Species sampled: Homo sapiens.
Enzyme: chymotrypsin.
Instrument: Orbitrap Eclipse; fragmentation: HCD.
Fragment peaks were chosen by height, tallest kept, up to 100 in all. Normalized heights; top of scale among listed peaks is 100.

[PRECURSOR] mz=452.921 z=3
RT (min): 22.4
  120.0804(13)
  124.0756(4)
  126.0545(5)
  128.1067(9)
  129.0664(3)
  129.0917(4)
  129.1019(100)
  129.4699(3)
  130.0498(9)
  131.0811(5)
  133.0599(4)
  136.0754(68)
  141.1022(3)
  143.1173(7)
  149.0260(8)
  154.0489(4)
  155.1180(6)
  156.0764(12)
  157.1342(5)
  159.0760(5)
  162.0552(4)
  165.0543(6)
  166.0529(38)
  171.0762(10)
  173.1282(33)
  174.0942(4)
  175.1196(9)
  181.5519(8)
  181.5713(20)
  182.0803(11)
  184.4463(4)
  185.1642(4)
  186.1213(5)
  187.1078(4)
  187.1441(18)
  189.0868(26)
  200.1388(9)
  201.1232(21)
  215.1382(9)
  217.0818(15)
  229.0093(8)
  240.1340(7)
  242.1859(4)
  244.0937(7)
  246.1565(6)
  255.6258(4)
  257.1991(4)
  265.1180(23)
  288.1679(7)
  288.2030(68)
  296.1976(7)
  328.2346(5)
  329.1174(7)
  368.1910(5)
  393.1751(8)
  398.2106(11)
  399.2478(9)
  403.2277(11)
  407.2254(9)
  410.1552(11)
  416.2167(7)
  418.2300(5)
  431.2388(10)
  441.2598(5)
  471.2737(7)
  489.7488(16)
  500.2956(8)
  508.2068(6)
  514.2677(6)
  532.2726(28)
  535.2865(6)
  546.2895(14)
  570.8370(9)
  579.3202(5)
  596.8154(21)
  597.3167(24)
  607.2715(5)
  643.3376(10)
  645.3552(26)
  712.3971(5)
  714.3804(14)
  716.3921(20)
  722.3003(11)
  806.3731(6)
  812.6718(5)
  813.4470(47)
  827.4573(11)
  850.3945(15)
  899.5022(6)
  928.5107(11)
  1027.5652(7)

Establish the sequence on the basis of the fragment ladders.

For precursor m/z 452.921 and charge 3+: neutral mass 1355.741 Da.

Start at 19.018 (water plus a proton) and follow the y series from the C-terminus:
y1 175.1196: +156.1018 = R
y2 288.2030: +113.0834 = L/I
y3 403.2277: +115.0247 = D
y4 532.2726: +129.0449 = E
y5 645.3552: +113.0826 = L/I
y6 716.3921: +71.0369 = A
y7 813.4470: +97.0549 = P
From the last y ion to the whole peptide (MH+): 543.30 = a gap that this step does not resolve

b series, read from the N-terminus, starting from a proton (1.007):
b2 217.0818: +216.0745 = maybe C + L/I, or D + T, or E + S; order not shown
b4 416.2167: +199.1349 = maybe A + K; order not shown
b? 712.3971: +296.1804 = a gap that this step does not resolve

Given the precursor mass, the b ion at 416.2167 and the y ion at 813.4470 break bonds that are 128.09 apart: K

These steps get as far as (216.0745 Da)(199.1349 Da)KPALEDLR, leaving the gaps open. Leu and Ile weigh the same, so both are written L.

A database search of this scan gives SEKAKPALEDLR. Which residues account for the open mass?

SE accounts for the 216.0745 gap (calc. 216.075).
KA accounts for the 199.1349 gap (calc. 199.132).
Total: 1355.741 Da calculated, 1355.741 Da from the precursor.

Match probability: 0.99
Ions assigned: y1+ at 175.12; a2+ at 189.09; b2+ at 217.08; y2+ at 288.20; int KAK at 328.23; y3+ at 403.23; y7++ at 407.23; b4+ at 416.22; y8++ at 471.27; y4+ at 532.27; y10++ at 570.84; y5+ at 645.36; b7+ at 712.40; y6+ at 716.39; y7+ at 813.45